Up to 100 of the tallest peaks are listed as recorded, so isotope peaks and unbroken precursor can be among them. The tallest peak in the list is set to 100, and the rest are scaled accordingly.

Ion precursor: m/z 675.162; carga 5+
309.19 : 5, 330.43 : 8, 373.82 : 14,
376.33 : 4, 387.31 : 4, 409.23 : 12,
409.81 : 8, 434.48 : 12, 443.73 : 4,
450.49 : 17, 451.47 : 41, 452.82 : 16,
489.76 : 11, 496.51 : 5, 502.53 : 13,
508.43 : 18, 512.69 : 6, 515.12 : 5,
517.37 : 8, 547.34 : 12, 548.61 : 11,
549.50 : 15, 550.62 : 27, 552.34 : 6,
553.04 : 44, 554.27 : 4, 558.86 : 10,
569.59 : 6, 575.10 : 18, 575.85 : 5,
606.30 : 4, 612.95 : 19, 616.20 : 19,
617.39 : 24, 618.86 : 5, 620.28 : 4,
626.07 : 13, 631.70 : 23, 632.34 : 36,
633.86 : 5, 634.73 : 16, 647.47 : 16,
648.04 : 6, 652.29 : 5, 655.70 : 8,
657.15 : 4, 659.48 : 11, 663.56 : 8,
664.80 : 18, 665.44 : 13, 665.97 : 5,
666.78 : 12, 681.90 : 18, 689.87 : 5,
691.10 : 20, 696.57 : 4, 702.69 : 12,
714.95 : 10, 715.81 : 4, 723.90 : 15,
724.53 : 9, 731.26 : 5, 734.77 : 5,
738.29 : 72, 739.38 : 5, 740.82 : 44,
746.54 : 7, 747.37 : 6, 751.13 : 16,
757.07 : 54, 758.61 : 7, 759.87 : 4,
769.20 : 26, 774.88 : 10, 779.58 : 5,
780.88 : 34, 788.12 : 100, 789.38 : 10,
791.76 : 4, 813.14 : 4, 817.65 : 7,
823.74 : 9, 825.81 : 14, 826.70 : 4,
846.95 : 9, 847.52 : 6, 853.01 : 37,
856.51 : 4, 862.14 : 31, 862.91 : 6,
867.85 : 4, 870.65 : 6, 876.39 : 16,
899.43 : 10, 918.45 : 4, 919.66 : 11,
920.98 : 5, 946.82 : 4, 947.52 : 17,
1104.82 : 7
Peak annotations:
451.47 y1 +K[TMTpro]
659.48 y3 +HA
330.43 y3++
502.53 y6++ +C[Carbamidomethyl]AI
558.86 y7++ +L
723.90 y10++ +DTN
862.14 y12++ +FE
918.45 y13++ +L
612.95 y13+++
702.69 y16+++ +LVG
757.07 y17+++ +Y
780.88 y18+++ +A
823.74 y19+++ +E
376.33 b1 +[TMTpro]-A
617.39 b3 +LQ
746.54 b4 +E
553.04 b8++
769.20 b12++
876.39 y21+++ or a6
Plausible peptides: {"[TMTpro]-ALQEASEAYLVGLFEDTNLC[Carbamidomethyl]AIHAK[TMTpro]": "high"}
Modifications: a TMTpro tag on the N-terminus, carbamidomethylation on C20 and a TMTpro tag on K25
Cleavages seen: 14 of 24
Precursor neutral mass: 3370.774 Da
Termini: one end was not made by the enzyme
Order not shown by the fragments: L2-Q3, A5-S6, L10-G12, F14-E15, D16-N18, C20-I22, H23-A24

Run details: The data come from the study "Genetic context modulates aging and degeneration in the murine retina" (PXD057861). Organism: Mus musculus. Digestion enzyme: trypsin. Acquired on Orbitrap Eclipse with CID. Fragment m/z values are accurate only to about 0.5.